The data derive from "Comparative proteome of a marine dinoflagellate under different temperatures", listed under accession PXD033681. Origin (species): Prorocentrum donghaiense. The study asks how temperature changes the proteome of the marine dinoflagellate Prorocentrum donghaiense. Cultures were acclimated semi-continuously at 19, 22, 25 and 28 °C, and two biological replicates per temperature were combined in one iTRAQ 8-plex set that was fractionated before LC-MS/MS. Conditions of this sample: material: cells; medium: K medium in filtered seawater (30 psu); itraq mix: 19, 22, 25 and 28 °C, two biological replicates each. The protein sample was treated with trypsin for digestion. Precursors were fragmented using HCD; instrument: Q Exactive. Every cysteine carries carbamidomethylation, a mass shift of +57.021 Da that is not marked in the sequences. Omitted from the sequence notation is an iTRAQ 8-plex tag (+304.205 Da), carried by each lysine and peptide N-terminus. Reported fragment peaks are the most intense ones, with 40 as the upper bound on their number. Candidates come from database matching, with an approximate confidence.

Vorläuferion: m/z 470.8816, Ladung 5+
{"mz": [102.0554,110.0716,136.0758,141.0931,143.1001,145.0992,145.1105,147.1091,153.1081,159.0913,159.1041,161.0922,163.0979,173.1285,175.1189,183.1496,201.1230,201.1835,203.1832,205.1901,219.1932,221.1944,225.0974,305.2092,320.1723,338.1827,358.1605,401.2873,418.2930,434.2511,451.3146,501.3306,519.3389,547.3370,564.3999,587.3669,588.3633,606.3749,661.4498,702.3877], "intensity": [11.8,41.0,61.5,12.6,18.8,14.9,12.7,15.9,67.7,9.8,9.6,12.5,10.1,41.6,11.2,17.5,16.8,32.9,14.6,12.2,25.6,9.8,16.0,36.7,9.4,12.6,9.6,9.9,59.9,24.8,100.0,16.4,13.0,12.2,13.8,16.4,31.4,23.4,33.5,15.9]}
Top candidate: ITSIEDIYLHSLPIK
Match probability: 90%
Modified residues: only the fixed ones
Elemental formula: C95[13C]14H180N24[15N]2O30
Mass error: -2.2 ppm
Bonds covered: 6 of 14
Matched peaks: E immonium (102.0554), H immonium (110.0716), Y immonium (136.0758), internal SI-CO (173.1285), internal SI (201.1230), internal HS (225.0974), tag ion (305.2092), internal IED (358.1605), b(1) (418.2930), y(1) (451.3146), b(2)-H2O (501.3306), b(2) (519.3389), y(2) (564.3999), b(3)-H2O (588.3633), b(3) (606.3749), y(3) (661.4498)